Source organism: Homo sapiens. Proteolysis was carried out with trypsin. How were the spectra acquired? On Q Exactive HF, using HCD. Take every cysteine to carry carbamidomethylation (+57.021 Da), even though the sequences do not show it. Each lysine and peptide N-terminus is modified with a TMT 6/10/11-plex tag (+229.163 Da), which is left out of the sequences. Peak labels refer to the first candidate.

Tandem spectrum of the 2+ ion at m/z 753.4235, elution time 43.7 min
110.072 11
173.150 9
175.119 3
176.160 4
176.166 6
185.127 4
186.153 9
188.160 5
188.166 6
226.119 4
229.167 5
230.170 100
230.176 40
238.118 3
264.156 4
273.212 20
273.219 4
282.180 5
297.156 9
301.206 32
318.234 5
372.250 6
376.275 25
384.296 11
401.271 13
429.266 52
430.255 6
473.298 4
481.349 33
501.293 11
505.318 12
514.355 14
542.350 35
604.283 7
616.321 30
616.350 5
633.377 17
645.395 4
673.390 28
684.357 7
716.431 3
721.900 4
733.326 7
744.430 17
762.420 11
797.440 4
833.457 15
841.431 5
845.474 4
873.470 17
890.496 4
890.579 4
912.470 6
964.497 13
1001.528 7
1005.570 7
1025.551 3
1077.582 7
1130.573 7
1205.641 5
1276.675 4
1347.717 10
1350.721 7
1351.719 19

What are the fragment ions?
ion	m/z
intact tag	230.170
b2	429.266
b3	542.350
b1	301.206
b4	673.390
y1	376.275
a1	273.212
y3	633.377
b6	873.470
b5	744.430
y5	833.457
a3	514.355
y6	964.497
a2	401.271
y2	505.318
y4	762.420
y7	1077.582
b7	1001.528
b8	1130.573
y8	1205.641
y3-NH3	616.350
a6	845.474
a4	645.395
a5	716.431

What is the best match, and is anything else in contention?
AQLMAEQEK (confidence 99%)

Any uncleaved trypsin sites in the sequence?
No.

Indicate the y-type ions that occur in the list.
y1, y2, y3, y4, y5, y6, y7 and y8.